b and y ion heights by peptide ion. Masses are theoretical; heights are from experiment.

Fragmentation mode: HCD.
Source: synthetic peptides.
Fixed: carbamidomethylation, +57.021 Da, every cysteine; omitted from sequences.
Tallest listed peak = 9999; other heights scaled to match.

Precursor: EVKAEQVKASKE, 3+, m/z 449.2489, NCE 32
(148.060 | 9999) y1+
(559.314 | 7099) y10++
(434.225 | 6669) y4+
(562.320 | 5009) y5+
(495.267 | 3686) y9++
(685.352 | 3296) b6+
(363.187 | 2651) y3+

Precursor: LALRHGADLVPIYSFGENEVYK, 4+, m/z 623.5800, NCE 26
(523.809 | 9999) b10++
(838.394 | 8612) y7+
(628.877 | 8495) b12++
(1046.611 | 4375) b10+
(572.335 | 4345) b11++
(474.275 | 3105) b9++
(1072.495 | 2759) y9+
(985.463 | 2499) y8+
(710.409 | 2275) b13++
(753.925 | 1972) b14++
(493.235 | 1830) y8++
(781.373 | 1621) y6+
(310.176 | 1176) y2+
(417.733 | 1103) b8++
(652.330 | 1080) y5+
(1235.558 | 1005) y10+
(381.893 | 701) b11+++
(147.113 | 671) y1+
(536.751 | 555) y9++
(618.283 | 534) y10++
(502.952 | 527) b14+++
(947.542 | 489) b9+
(409.245 | 328) y3+
(185.128 | 279) b2+
(834.458 | 267) b8+
(419.701 | 206) y7++
(1042.034 | 206) b19++
(538.287 | 139) y4+
(855.970 | 139) b16++
(1256.747 | 126) b12+
(360.219 | 124) b7++
(723.351 | 114) y12++
(920.491 | 111) b17++
(591.373 | 99) b5+
(454.314 | 72) b4+

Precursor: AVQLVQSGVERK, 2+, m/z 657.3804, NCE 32
(299.171 | 9999) b3+
(803.437 | 8578) y7+
(902.505 | 6991) y8+
(675.378 | 4802) y6+
(1015.589 | 4577) y9+
(412.255 | 4484) b4+
(171.113 | 2707) b2+
(572.328 | 2685) y10++
(588.346 | 2051) y5+
(1143.648 | 1900) y10+
(511.324 | 1185) b5+
(303.214 | 1074) y2+
(508.298 | 718) y9++
(621.862 | 679) y11++
(432.257 | 526) y3+
(451.756 | 424) y8++
(531.325 | 329) y4+
(402.222 | 268) y7++
(147.113 | 214) y1+
(639.382 | 134) b6+
(726.414 | 105) b7+
(1167.648 | 99) b11+
(584.328 | 33) b11++
(338.193 | 30) y6++
(882.504 | 30) b9+

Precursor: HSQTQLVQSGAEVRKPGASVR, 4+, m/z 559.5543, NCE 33
(721.397 | 9999) y14++
(657.368 | 7529) y13++
(695.347 | 4580) b6+
(582.263 | 3864) b5+
(613.852 | 3073) y12++
(770.931 | 1691) y15++
(794.416 | 1218) b7+
(348.177 | 1145) b6++
(291.635 | 1121) b5++
(485.301 | 792) y9++
(585.341 | 671) y11++
(586.331 | 571) y6+
(827.473 | 521) y16++
(438.581 | 467) y13+++
(397.711 | 467) b7++
(549.823 | 396) y10++
(175.119 | 396) y1+
(454.204 | 349) b4+
(514.290 | 232) y15+++
(353.157 | 224) b3+
(225.098 | 176) b2+
(461.741 | 132) b8++

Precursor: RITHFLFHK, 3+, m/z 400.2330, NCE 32
(508.299 | 9999) b4+
(371.240 | 7001) b3+
(328.187 | 4577) b5++
(147.113 | 4416) y1+
(284.172 | 3877) y2+
(254.653 | 3408) b4++
(431.240 | 2066) y3+
(655.367 | 2009) b5+
(384.729 | 1716) b6++
(544.324 | 1656) y4+
(915.520 | 1490) b7+
(270.192 | 1437) b2+
(768.452 | 1241) b6+
(691.393 | 1023) y5+
(458.264 | 278) b7++
(186.124 | 276) b3++
(346.200 | 151) y5++
(526.793 | 134) b8++

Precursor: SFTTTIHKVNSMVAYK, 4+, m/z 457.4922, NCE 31
(147.113 | 9999) y1+
(588.813 | 8066) y10++
(480.282 | 5136) y4+
(381.213 | 4668) y3+
(310.176 | 4245) y2+
(695.879 | 3842) y12++
(235.108 | 3440) b2+
(746.403 | 2988) y13++
(911.466 | 2695) y8+
(520.284 | 2484) y9++
(645.355 | 2208) y11++
(1039.560 | 1814) y9+
(812.397 | 1449) y7+
(611.322 | 644) y5+
(531.620 | 619) y14+++
(497.938 | 575) y13+++
(464.255 | 565) y12+++
(240.644 | 404) y4++

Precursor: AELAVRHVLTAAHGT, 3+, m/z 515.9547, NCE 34
(201.087 | 9999) b2+
(314.146 | 5395) y3+
(616.847 | 5278) y12++
(616.859 | 5278) b12++
(673.389 | 5063) y13++
(777.437 | 3183) b7+
(581.328 | 3034) y11++
(581.341 | 3034) b11++
(389.222 | 2734) b7++
(557.268 | 2678) y6+
(670.352 | 2077) y7+
(438.756 | 2018) b8++
(640.378 | 1620) b6+
(456.220 | 1273) y5+
(385.183 | 1260) y4+
(545.822 | 1123) b10++
(495.298 | 1110) b9++
(737.910 | 844) y14++
(177.087 | 669) y2+
(531.794 | 627) y10++
(1161.674 | 567) b11+
(120.066 | 504) y1+
(876.505 | 413) b8+
(1232.711 | 341) b12+
(769.420 | 289) y8+
(906.479 | 266) y9+
(453.743 | 189) y9++
(320.692 | 120) b6++
(484.277 | 108) b5+
(989.589 | 99) b9+
(1090.637 | 96) b10+
(279.138 | 87) y6++
(335.680 | 77) y7++
(685.389 | 60) b13++